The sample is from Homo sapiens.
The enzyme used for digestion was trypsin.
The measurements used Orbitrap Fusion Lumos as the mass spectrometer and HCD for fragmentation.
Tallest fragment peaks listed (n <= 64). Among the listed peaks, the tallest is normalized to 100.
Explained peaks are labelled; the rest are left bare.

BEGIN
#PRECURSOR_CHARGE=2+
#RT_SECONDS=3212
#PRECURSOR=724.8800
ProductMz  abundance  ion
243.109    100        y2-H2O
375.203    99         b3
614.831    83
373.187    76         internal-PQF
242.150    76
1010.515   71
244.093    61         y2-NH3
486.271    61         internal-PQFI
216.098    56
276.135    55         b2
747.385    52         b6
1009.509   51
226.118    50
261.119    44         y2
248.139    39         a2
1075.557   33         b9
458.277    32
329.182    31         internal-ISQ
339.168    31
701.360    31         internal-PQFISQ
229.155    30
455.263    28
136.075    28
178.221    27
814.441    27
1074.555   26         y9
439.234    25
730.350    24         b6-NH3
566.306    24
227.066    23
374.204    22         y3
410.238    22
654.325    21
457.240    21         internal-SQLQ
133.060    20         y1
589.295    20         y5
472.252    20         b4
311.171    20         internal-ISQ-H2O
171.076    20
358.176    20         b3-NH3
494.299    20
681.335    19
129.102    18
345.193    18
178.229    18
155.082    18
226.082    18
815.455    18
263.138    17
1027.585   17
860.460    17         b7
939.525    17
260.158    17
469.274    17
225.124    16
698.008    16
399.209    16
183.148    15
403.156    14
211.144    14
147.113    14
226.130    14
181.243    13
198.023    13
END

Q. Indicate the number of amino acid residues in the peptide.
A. It has 12 residues.

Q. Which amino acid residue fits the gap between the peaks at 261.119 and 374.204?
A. The step is 113.085; leucine or isoleucine (L/I) has residue mass 113.084 and matches it.

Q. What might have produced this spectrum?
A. QFVPQFISQLQN
P(correct): 0.98

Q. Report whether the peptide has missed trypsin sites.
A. No, none.